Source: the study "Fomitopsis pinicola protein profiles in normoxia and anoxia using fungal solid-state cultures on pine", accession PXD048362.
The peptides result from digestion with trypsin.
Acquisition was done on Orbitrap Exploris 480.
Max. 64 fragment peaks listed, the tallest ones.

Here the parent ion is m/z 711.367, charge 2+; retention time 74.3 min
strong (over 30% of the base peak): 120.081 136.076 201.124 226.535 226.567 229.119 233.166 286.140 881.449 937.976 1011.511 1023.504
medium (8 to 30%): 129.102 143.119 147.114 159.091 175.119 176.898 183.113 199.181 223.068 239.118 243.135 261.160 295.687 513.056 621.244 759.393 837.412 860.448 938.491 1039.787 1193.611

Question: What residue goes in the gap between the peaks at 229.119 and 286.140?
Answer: Observed 57.021, residue mass 57.021, matched to glycine (G).

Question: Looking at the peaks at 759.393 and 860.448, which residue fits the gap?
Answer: Peak-to-peak difference 101.055; matches threonine (T), residue mass 101.048.

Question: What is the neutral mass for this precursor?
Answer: It is 1420.719 Da, since (m/z − 1.00728) × 2 gives that value.

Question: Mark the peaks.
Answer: {"y1 +R": 175.119, "y6": 759.393, "y7 +T": 860.448, "y8 +Y": 1023.504, "y10 +GI": 1193.611, "b2 +DL": 229.119, "b3 +G": 286.140, "a2": 201.124, "immonium Y": 136.076}

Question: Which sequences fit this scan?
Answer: DLGIYTDEVLQR (very strong)

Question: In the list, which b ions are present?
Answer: b2 and b3.